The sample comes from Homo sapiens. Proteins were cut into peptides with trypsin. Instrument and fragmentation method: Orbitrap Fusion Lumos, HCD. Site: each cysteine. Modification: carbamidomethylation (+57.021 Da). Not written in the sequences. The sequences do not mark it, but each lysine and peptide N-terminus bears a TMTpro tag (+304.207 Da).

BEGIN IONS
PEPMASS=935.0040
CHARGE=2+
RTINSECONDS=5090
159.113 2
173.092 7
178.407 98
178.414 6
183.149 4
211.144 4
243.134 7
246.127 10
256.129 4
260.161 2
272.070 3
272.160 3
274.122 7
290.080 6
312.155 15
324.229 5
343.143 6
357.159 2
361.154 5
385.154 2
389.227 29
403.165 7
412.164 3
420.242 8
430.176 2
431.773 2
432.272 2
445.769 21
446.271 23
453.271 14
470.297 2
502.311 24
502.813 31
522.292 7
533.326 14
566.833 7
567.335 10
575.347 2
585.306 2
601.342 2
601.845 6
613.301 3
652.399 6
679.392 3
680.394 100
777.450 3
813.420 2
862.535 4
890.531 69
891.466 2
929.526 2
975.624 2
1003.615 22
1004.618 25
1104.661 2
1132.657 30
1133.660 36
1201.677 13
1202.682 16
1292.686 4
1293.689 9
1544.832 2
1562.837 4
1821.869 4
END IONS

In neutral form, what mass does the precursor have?
Multiplying (m/z − 1.00728) by 2 gives a neutral mass of 1867.993 Da.

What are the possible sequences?
DLFPLLECLSSVAT
Match confidence: 99%

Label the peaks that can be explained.
* 173.092 = y2-H2O
* 272.160 = y3-H2O
* 324.229 = internal PLL
* 343.143 = internal CLS-H2O
* 361.154 = internal CLS
* 385.154 = internal LEC-H2O
* 403.165 = internal LEC
* 420.242 = b1
* 453.271 = internal PLLE
* 533.326 = b2
* 613.301 = internal PLLEC
* 652.399 = a3
* 680.394 = b3
* 777.450 = b4
* 862.535 = a5
* 890.531 = b5
* 975.624 = a6
* 1003.615 = b6
* 1004.618 = b6 isotope
* 1104.661 = a7
* 1132.657 = b7
* 1133.660 = b7 isotope
* 1292.686 = b8

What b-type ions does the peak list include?
b1, b2, b3, b4, b5, b6, b7 and b8.